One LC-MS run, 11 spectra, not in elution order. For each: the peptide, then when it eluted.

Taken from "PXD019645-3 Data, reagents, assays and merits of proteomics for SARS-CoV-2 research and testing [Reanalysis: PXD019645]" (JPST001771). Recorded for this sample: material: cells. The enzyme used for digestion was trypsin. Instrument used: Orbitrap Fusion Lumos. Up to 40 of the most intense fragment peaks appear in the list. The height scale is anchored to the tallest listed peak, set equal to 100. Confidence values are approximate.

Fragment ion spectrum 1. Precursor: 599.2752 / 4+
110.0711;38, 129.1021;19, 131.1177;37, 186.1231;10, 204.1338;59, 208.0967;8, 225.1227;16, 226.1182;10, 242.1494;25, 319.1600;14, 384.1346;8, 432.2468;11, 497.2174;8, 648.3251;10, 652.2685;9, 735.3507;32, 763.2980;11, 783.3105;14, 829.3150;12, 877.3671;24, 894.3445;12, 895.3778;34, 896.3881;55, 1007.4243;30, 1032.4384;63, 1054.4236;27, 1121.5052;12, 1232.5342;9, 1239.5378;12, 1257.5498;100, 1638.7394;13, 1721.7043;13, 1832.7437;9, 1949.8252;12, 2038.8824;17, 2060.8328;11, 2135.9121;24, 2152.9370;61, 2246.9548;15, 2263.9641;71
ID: LQNGDLDHMIPQHC[+57.0215]SSELDGK
Assignment confidence: almost certain, 99%
What each peak is: 204.1338 = y2, 319.1600 = y3, 432.2468 = y4, 648.3251 = y6, 735.3507 = y7, 895.3778 = y8, 1032.4384 = y9, 1257.5498 = y11, 1638.7394 = y14, 2038.8824 = y18, 2152.9370 = y19, 242.1494 = b2, 129.1021 = y1-H2O, 186.1231 = y2-H2O, 877.3671 = y8-H2O, 1239.5378 = y11-H2O, 2135.9121 = y19-NH3, 2263.9641 = y20-NH3, 225.1227 = b2-NH3, 1007.4243 = b9-NH3, 226.1182 = internal-PQ, 384.1346 = internal-DHM, 497.2174 = internal-LDHM, 110.0711 = Imm-H
Recorded at 8.2 min

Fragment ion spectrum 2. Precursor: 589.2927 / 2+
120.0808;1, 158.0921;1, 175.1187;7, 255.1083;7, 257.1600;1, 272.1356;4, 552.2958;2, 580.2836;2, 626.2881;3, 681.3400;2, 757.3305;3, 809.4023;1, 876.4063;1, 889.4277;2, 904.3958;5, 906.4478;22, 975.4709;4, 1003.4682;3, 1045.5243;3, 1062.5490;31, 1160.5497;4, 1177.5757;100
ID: DRPQEMFVR
Assignment confidence: almost certain, 99%
What each peak is: 175.1187 = y1, 552.2958 = y4, 681.3400 = y5, 809.4023 = y6, 906.4478 = y7, 1062.5490 = y8, 272.1356 = b2, 626.2881 = b5, 757.3305 = b6, 904.3958 = b7, 1003.4682 = b8, 158.0921 = y1-NH3, 257.1600 = y2-NH3, 889.4277 = y7-NH3, 1045.5243 = y8-NH3, 255.1083 = b2-NH3, 876.4063 = a7, 975.4709 = a8, 580.2836 = prec-H2O++, 1177.5757 = prec, 120.0808 = Imm-F
Recorded at 6.4 min

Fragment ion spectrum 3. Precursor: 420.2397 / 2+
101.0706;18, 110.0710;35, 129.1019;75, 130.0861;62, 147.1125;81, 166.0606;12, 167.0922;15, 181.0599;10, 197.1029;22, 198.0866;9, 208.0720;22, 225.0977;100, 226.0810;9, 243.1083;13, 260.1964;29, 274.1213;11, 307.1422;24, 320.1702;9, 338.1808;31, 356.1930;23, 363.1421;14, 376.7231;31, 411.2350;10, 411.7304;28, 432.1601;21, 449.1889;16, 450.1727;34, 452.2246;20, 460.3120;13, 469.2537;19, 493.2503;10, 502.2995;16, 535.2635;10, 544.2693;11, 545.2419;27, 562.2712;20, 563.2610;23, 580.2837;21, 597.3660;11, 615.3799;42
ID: SHLNQLK
Assignment confidence: almost certain, 99%
What each peak is: 147.1125 = y1, 260.1964 = y2, 502.2995 = y4, 615.3799 = y5, 376.7231 = y6++, 225.0977 = b2, 338.1808 = b3, 452.2246 = b4, 580.2837 = b5, 129.1019 = y1-H2O, 130.0861 = y1-NH3, 320.1702 = b3-H2O, 562.2712 = b5-H2O, 563.2610 = b5-NH3, 197.1029 = a2, 411.2350 = prec-H2O++, 411.7304 = prec-NH3++, 243.1083 = internal-NQ, 356.1930 = internal-LNQ, 493.2503 = internal-HLNQ, 101.0706 = Imm-Q, 110.0710 = Imm-H
Recorded at 2.8 min

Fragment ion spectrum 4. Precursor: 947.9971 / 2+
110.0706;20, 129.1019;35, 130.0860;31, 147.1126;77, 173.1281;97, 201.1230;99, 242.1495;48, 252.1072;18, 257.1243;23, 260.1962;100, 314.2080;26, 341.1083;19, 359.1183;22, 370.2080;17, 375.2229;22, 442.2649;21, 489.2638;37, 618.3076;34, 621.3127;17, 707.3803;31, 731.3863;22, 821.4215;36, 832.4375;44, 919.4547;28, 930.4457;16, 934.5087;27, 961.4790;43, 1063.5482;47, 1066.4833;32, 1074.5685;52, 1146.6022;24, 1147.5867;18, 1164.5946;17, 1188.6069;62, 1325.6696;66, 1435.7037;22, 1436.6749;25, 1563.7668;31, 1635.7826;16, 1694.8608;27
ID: SIIQQHNLETLENDIK
Assignment confidence: almost certain, 99%
What each peak is: 147.1126 = y1, 260.1962 = y2, 375.2229 = y3, 489.2638 = y4, 618.3076 = y5, 731.3863 = y6, 832.4375 = y7, 961.4790 = y8, 1074.5685 = y9, 1188.6069 = y10, 1325.6696 = y11, 1694.8608 = y14, 201.1230 = b2, 314.2080 = b3, 442.2649 = b4, 707.3803 = b6, 821.4215 = b7, 934.5087 = b8, 1063.5482 = b9, 1164.5946 = b10, 1635.7826 = b14, 129.1019 = y1-H2O, 130.0860 = y1-NH3, 1435.7037 = y12-H2O, 1563.7668 = y13-H2O, 173.1281 = a2, 242.1495 = internal-IQ, 252.1072 = internal-HN, 257.1243 = internal-QQ, 341.1083 = internal-END-H2O, 359.1183 = internal-END, 370.2080 = internal-IQQ, 110.0706 = Imm-H
Recorded at 10.2 min

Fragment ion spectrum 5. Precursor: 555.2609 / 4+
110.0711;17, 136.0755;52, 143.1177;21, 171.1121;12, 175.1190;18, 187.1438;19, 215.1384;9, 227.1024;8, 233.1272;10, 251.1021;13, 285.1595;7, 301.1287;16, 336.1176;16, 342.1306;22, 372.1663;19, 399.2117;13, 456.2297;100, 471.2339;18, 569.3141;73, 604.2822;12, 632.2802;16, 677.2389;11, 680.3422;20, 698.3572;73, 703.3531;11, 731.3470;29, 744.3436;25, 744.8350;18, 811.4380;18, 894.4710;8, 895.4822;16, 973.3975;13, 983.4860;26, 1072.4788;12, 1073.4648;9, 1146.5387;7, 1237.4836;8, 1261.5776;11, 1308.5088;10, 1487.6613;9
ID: VAYHPYPEDYGDIEIGSHR
Assignment confidence: almost certain, 99%
What each peak is: 175.1190 = y1, 399.2117 = y3, 456.2297 = y4, 569.3141 = y5, 285.1595 = y5++, 698.3572 = y6, 811.4380 = y7, 983.4860 = y9, 1146.5387 = y10, 1261.5776 = y11, 1487.6613 = y13, 744.3436 = y13++, 171.1121 = b2, 471.2339 = b4, 731.3470 = b6, 1072.4788 = b9, 680.3422 = y6-H2O, 143.1177 = a2, 703.3531 = a6, 227.1024 = internal-PE, 301.1287 = internal-YH, 336.1176 = internal-DYG, 342.1306 = internal-PED, 372.1663 = internal-AYH, 677.2389 = internal-PEDYGD, 110.0711 = Imm-H, 136.0755 = Imm-Y
Recorded at 8.7 min

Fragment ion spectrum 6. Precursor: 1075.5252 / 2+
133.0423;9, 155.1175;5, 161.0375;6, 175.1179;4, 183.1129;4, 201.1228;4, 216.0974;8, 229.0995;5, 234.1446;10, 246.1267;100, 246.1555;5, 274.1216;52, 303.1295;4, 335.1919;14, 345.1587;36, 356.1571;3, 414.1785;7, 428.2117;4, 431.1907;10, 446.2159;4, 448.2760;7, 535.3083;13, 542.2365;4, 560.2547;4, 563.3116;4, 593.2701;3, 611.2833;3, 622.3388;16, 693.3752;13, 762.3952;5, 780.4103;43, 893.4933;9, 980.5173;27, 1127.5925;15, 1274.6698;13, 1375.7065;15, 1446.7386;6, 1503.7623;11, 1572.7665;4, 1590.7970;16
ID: C[+57.0215]IASQSGATFFSISASSLTSK
Assignment confidence: almost certain, 99%
What each peak is: 234.1446 = y2, 335.1919 = y3, 448.2760 = y4, 535.3083 = y5, 622.3388 = y6, 693.3752 = y7, 780.4103 = y8, 893.4933 = y9, 980.5173 = y10, 1127.5925 = y11, 1274.6698 = y12, 1375.7065 = y13, 1446.7386 = y14, 1503.7623 = y15, 1590.7970 = y16, 274.1216 = b2, 345.1587 = b3, 560.2547 = b5, 762.3952 = y8-H2O, 414.1785 = b4-H2O, 542.2365 = b5-H2O, 133.0423 = a1, 246.1267 = a2, 183.1129 = internal-SI-H2O, 201.1228 = internal-SI, 216.0974 = internal-SQ, 303.1295 = internal-SQS
Recorded at 13.5 min

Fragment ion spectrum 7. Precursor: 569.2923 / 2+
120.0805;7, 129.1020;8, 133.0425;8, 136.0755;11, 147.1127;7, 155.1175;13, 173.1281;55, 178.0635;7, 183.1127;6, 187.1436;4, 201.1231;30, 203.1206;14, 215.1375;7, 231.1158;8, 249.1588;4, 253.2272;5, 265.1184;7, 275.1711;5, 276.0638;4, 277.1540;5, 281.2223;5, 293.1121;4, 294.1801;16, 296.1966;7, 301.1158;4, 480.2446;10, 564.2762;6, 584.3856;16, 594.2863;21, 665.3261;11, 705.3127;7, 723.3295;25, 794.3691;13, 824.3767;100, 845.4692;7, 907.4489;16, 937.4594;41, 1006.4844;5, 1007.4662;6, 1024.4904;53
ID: LSITENGEFK
Assignment confidence: almost certain, 99%
What each peak is: 147.1127 = y1, 294.1801 = y2, 480.2446 = y4, 594.2863 = y5, 723.3295 = y6, 824.3767 = y7, 937.4594 = y8, 1024.4904 = y9, 201.1231 = b2, 129.1020 = y1-H2O, 277.1540 = y2-NH3, 705.3127 = y6-H2O, 1006.4844 = y9-H2O, 1007.4662 = y9-NH3, 183.1127 = b2-H2O, 296.1966 = b3-H2O, 173.1281 = a2, 187.1436 = internal-IT-CO, 215.1375 = internal-IT, 301.1158 = internal-ENG, 120.0805 = Imm-F
Recorded at 8.5 min

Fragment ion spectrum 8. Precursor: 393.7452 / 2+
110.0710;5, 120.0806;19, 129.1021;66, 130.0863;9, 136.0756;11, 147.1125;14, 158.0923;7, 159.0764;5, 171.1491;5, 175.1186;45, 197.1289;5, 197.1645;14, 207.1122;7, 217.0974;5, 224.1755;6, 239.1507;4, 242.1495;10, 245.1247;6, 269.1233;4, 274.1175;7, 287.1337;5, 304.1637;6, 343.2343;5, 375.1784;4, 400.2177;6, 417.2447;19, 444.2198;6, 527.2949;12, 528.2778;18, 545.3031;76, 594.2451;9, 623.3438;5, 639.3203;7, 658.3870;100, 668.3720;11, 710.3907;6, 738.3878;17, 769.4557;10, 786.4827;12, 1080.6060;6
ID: KIGALER
Assignment confidence: almost certain, 99%
What each peak is: 175.1186 = y1, 304.1637 = y2, 417.2447 = y3, 545.3031 = y5, 658.3870 = y6, 158.0923 = y1-NH3, 287.1337 = y2-NH3, 400.2177 = y3-NH3, 527.2949 = y5-H2O, 528.2778 = y5-NH3, 224.1755 = b2-H2O, 786.4827 = prec, 242.1495 = internal-IGA
Recorded at 3.3 min

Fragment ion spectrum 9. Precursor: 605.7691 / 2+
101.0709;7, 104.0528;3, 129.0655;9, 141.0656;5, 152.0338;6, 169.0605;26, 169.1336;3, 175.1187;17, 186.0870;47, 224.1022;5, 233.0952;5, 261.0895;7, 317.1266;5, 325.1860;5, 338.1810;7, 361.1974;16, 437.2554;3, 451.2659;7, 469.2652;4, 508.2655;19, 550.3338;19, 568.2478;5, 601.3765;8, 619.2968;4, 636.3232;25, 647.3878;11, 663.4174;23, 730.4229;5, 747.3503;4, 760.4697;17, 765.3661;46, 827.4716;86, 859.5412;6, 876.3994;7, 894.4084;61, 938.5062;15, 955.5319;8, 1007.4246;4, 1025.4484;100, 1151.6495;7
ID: GQMEEQFWR
Assignment confidence: almost certain, 99%
What each peak is: 175.1187 = y1, 361.1974 = y2, 508.2655 = y3, 636.3232 = y4, 765.3661 = y5, 894.4084 = y6, 1025.4484 = y7, 186.0870 = b2, 317.1266 = b3, 619.2968 = y4-NH3, 747.3503 = y5-H2O, 876.3994 = y6-H2O, 568.2478 = y8-H2O++, 169.0605 = b2-NH3, 233.0952 = internal-ME-CO, 261.0895 = internal-ME, 101.0709 = Imm-Q, 104.0528 = Imm-M
Recorded at 9.2 min

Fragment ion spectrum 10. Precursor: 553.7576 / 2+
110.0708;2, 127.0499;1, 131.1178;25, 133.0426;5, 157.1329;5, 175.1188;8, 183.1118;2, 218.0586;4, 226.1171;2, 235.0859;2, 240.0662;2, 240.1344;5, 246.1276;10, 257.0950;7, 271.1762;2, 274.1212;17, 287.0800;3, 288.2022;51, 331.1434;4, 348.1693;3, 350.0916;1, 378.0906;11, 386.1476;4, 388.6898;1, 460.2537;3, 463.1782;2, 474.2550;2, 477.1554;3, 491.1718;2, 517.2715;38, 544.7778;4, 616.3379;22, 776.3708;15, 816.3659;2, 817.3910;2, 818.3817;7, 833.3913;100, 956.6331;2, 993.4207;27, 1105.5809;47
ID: LC[+57.0215]GC[+57.0215]VGGDLR
Assignment confidence: almost certain, 99%
What each peak is: 175.1188 = y1, 288.2022 = y2, 460.2537 = y4, 517.2715 = y5, 616.3379 = y6, 776.3708 = y7, 388.6898 = y7++, 833.3913 = y8, 993.4207 = y9, 274.1212 = b2, 331.1434 = b3, 491.1718 = b4, 271.1762 = y2-NH3, 816.3659 = y8-NH3, 246.1276 = a2, 463.1782 = a4, 218.0586 = internal-C[+57.0215]G, 378.0906 = internal-C[+57.0215]GC[+57.0215], 477.1554 = internal-C[+57.0215]GC[+57.0215]V, 133.0426 = Imm-C(cam)
Recorded at 6.3 min

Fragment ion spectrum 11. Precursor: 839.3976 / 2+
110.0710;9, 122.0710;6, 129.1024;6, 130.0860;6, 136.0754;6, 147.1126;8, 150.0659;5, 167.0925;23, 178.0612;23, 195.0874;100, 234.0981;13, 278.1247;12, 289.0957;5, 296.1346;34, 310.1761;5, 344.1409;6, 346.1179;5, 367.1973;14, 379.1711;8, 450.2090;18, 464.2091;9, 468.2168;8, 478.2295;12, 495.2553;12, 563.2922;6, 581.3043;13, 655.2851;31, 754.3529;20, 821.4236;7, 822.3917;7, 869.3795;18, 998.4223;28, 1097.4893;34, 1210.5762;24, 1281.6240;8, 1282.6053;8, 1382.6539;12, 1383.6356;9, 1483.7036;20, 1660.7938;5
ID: GHTTALVEDVC[+57.0215]QGYK
Assignment confidence: almost certain, 99%
What each peak is: 147.1126 = y1, 310.1761 = y2, 367.1973 = y3, 495.2553 = y4, 655.2851 = y5, 754.3529 = y6, 869.3795 = y7, 998.4223 = y8, 1097.4893 = y9, 1210.5762 = y10, 1382.6539 = y12, 1483.7036 = y13, 195.0874 = b2, 296.1346 = b3, 468.2168 = b5, 581.3043 = b6, 129.1024 = y1-H2O, 130.0860 = y1-NH3, 478.2295 = y4-NH3, 278.1247 = b3-H2O, 379.1711 = b4-H2O, 450.2090 = b5-H2O, 563.2922 = b6-H2O, 167.0925 = a2, 289.0957 = internal-C[+57.0215]Q, 346.1179 = internal-C[+57.0215]QG, 110.0710 = Imm-H, 136.0754 = Imm-Y
Recorded at 7.1 min